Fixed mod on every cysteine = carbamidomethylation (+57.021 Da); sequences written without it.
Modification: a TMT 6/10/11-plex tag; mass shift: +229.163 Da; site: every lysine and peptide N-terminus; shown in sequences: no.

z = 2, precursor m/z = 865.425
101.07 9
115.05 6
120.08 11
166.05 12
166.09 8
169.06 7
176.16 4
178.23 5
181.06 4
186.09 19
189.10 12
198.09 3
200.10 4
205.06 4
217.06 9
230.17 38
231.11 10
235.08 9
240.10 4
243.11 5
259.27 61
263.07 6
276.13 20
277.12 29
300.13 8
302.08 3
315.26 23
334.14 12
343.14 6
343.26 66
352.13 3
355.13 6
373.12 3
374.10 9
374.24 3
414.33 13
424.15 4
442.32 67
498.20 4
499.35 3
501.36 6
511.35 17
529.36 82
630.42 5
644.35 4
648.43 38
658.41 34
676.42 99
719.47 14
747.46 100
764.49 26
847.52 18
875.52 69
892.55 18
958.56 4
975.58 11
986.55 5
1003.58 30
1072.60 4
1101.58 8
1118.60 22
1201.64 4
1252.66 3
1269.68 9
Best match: LVSFAEQNM(ox)GGGQF [0.95]
Calculated monoisotopic mass: 1728.8344 Da
Share of listed intensity explained: 66%
Bonds covered: 7 of 13
Organism: Bacillus subtilis
Observed mass: 1728.835 Da
What each peak is:
101.07,imm(Q)
115.05,GG internal
120.08,imm(F)
166.09,y1
186.09,GQ internal
205.06,M(ox)G internal
230.17,cleaved tag
243.11,QN internal
276.13,y2-H2O
277.12,y2-NH3
300.13,GGGQ internal
315.26,a1
334.14,y3-NH3
343.26,b1
414.33,a2
442.32,b2
501.36,a3
511.35,b3-H2O
529.36,b3
648.43,a4
658.41,b4-H2O
676.42,b4
719.47,a5
747.46,b5
986.55,b7-H2O
1101.58,b8-NH3
1118.60,b8
1201.64,b9-CH4SO

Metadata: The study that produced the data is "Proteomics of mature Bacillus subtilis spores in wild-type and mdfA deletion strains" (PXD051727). Organism of origin: Bacillus subtilis PY79. Enzyme used for proteolysis: trypsin. Instrument for these spectra: Orbitrap Fusion.